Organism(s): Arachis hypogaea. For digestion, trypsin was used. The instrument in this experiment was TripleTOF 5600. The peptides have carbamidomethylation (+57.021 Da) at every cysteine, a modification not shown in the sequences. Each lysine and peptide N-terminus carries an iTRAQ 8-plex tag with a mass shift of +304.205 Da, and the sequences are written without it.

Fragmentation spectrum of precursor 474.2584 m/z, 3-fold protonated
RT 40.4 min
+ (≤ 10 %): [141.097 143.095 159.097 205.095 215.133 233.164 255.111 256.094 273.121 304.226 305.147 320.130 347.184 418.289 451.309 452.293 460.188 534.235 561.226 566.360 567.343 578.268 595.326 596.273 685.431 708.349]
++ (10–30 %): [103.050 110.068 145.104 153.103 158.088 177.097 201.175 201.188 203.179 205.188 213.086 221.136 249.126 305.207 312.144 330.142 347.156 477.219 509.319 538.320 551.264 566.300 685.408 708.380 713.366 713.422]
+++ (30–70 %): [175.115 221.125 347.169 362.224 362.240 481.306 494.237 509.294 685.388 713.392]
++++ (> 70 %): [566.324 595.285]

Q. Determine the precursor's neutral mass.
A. 1419.753 Da, calculated as (m/z − 1.00728) × 3.

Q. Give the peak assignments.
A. [(347.169, "y3 +GDR"), (494.237, "y4 +F"), (595.285, "y5 +T"), (708.380, "y6 +I"), (362.240, "b1 +G"), (509.294, "b2 +F"), (566.324, "b3 +G"), (713.392, "b4 +F"), (273.121, "y2-NH3"), (330.142, "y3-NH3"), (477.219, "y4-NH3"), (578.268, "y5-NH3"), (481.306, "a2"), (538.320, "a3"), (249.126, "int(TF)")]

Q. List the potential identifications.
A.
#1 GFGFITFGDR 0.99